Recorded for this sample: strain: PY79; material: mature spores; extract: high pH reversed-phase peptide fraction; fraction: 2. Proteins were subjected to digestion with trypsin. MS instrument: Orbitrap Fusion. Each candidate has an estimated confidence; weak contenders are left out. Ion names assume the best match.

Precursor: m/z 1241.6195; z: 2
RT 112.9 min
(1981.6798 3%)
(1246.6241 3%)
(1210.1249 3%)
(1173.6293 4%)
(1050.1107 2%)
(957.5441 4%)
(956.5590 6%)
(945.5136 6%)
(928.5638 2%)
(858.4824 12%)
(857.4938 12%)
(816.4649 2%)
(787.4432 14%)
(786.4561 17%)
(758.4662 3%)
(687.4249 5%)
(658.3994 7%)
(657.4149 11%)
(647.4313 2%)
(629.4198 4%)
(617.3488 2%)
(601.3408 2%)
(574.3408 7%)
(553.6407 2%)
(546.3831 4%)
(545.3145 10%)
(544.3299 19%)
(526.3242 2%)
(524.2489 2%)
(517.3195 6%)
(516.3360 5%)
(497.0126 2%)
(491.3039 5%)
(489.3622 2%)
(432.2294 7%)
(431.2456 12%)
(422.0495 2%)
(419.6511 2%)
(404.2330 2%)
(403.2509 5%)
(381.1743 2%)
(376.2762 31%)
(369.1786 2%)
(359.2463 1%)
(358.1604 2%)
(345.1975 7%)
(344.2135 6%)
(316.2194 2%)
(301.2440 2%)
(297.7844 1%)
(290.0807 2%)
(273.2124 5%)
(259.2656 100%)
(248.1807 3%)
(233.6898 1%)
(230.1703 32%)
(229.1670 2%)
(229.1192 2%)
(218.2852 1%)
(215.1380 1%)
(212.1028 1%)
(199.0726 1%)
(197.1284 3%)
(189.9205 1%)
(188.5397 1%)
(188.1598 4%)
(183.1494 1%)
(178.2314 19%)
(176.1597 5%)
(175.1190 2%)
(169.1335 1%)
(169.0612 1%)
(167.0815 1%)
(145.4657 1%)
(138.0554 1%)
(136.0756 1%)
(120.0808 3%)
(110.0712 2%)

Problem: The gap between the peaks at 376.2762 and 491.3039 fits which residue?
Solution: Subtraction gives 115.0277, which matches the residue mass of aspartate (D) (115.0269).

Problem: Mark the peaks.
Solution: y1 +K(tmt) = 376.2762, y2 +D = 491.3039, b1 +(tmt)-N = 344.2135, b2 +S = 431.2456, b3 +L = 544.3299, b4 +I = 657.4149, b5 +E = 786.4561, b6 +A = 857.4938, b7 +V = 956.5590, y1-NH3 = 359.2463, y3-CH4SO = 574.3408, y4-CH4SO = 687.4249, y5-CH4SO = 816.4649, y6-CH4SO = 945.5136, y8-CH4SO = 1173.6293, b3-H2O = 526.3242, a1 = 316.2194, a2 = 403.2509, a3 = 516.3360, a4 = 629.4198, a5 = 758.4662, a7 = 928.5638, int(ELD) = 358.1604, intact tag = 230.1703

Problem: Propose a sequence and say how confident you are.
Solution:
- (tmt)-NSLIEAVC(cam)ELDEELM(ox)DK(tmt), strong, 90%